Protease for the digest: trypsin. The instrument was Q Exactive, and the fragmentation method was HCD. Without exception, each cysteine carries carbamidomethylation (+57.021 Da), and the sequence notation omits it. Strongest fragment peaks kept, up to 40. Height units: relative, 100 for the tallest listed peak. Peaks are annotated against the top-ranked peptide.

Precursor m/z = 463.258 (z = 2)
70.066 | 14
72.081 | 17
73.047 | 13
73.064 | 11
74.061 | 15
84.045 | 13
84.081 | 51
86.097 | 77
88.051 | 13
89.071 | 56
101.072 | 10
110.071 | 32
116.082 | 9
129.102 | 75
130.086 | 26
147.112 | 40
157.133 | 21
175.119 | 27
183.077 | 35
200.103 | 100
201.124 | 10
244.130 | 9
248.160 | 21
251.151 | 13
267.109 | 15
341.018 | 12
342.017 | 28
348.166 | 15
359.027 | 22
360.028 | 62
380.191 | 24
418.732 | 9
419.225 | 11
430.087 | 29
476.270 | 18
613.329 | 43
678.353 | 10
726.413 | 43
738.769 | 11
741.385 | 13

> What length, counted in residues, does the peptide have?
8 residues in total.

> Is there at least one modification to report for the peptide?
No, none to report.

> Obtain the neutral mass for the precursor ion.
Result 924.501 Da; calc: (m/z − 1.00728) × 2.

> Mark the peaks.
y1	147.112
y2	248.160
y4	476.270
y5	613.329
y6	726.413
b2	200.103
b6	678.353
y1-18	129.102
y1-17	130.086
y7-18(2+)	418.732
y7-17(2+)	419.225
b2-17	183.077
int. VT	201.124
int. IH	251.151
int. HE	267.109
int. IHE	380.191
immonium V	72.081
immonium T	74.061
immonium E-18	84.045
immonium K-17	84.081
immonium L/I	86.097
immonium Q	101.072
immonium H	110.071

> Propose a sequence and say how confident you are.
AQIHEVTK [99%]

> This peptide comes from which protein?
Nitroreductase family protein (HMP0721_2220, E6MJN5, Pseudoramibacter alactolyticus), residues 62 to 69.

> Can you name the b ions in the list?
b2 and b6.

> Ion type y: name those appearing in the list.
y1, y2, y4, y5 and y6.